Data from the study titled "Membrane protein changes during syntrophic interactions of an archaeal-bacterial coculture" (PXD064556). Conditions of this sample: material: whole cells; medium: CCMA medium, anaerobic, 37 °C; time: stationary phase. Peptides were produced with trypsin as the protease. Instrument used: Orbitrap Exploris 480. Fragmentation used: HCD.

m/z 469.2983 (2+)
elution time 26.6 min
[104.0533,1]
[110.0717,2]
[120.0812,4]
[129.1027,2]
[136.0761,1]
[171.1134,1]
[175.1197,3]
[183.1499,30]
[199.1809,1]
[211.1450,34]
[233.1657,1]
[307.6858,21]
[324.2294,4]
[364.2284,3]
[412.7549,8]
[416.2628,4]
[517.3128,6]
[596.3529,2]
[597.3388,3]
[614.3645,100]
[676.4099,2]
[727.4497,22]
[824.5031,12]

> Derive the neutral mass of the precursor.
(m/z − 1.00728) × 2 = 936.582 Da.

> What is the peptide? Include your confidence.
{"LPLPTGLAR": "99%"}

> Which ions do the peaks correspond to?
171.1134 internal GL, 175.1197 y1, 183.1499 a2, 211.1450 b2, 307.6858 y6++, 324.2294 b3, 364.2284 y7++, 412.7549 y8++, 416.2628 y4, 517.3128 y5, 596.3529 y6-H2O, 597.3388 y6-NH3, 614.3645 y6, 727.4497 y7, 824.5031 y8

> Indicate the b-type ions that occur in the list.
b2 and b3.

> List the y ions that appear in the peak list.
y1, y4, y5, y6, y7 and y8.

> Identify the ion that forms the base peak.
Identity of m/z 614.3645: y6 - the last 6 residues (PTGLAR), charge 1+.

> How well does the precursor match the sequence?
The theoretical m/z is 469.2951, which gives an error of +6.8 ppm.